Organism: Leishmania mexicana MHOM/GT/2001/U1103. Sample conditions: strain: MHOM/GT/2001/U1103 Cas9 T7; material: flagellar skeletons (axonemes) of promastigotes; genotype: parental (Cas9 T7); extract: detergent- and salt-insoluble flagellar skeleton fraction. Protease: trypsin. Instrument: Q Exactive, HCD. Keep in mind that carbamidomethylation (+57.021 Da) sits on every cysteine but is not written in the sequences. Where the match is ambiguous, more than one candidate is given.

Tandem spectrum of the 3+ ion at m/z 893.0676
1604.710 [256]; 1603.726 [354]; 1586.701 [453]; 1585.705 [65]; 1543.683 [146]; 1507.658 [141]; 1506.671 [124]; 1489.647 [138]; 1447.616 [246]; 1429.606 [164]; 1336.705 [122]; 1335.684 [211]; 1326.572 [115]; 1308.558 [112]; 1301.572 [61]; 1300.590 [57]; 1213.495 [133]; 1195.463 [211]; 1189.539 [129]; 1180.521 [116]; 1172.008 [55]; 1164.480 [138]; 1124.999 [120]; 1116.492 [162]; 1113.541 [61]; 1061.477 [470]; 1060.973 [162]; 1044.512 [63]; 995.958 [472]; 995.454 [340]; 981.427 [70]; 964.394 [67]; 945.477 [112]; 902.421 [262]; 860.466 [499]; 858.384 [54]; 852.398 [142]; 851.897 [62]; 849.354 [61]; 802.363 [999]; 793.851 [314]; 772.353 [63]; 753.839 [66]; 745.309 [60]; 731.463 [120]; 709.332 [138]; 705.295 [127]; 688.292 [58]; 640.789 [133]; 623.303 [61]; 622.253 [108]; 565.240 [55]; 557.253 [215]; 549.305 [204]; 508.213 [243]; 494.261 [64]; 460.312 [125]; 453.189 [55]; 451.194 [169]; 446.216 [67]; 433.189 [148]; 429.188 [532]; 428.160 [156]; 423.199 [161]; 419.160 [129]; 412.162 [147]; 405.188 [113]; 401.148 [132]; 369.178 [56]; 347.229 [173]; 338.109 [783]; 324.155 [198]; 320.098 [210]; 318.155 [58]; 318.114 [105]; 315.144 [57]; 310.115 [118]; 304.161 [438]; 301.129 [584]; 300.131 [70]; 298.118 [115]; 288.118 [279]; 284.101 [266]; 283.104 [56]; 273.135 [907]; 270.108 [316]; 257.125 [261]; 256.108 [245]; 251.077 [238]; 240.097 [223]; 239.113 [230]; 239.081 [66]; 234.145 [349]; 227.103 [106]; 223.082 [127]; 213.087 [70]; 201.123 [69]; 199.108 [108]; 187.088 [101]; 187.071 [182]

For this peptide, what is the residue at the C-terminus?
Arginine, symbol R.

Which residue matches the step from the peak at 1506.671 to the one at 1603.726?
The separation is 97.055, consistent with proline (P) at residue mass 97.053.

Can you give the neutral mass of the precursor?
2676.181 Da = 3 × (m/z − 1.00728).

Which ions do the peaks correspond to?
y2 at 304.161, y7 at 981.427, y10^2+ at 640.789, y12 at 1506.671, y12^2+ at 753.839, y13 at 1603.726, y13^2+ at 802.363, y14^2+ at 851.897, y15^2+ at 902.421, y17^2+ at 995.454, y18^2+ at 1060.973, y19^2+ at 1124.999, b2 at 301.129, b3 at 429.188, b5 at 688.292, b6 at 745.309, y7-NH3 at 964.394, y9-NH3 at 1164.480, y12-NH3 at 1489.647, y13-H2O at 1585.705, y13-NH3 at 1586.701, y13-NH3^2+ at 793.851, y19-NH3^2+ at 1116.492, y20-NH3^2+ at 1180.521, b2-NH3 at 284.101, b3-NH3 at 412.162, a2 at 273.135, internal GET-H2O at 270.108, internal GET at 288.118, internal MGE at 318.114, internal PPE at 324.155, internal MGET at 419.160, internal PPEVA at 494.261, internal PPEVAE at 623.303, y17^2+ isotope at 995.958

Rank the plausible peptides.
- NWQQMGETVPPEVAEMCTREER | 99%